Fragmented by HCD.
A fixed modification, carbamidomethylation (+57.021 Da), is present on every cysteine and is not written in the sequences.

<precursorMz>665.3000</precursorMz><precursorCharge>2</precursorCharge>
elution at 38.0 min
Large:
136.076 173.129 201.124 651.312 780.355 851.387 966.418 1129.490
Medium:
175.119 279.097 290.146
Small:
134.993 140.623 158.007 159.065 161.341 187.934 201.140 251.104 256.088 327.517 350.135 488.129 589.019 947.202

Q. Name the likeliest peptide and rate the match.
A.
* SLYDAETLM(ox)DR (probable)

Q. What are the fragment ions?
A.
175.12 y1
290.15 y2
651.31 y5
851.39 y7
966.42 y8
1129.49 y9
201.12 b2
780.36 b7
173.13 a2
251.10 int YD-CO
279.10 int YD
350.14 int YDA
136.08 Imm-Y

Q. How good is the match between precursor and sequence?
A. Theoretical m/z = 665.3032, thus error = -4.8 ppm.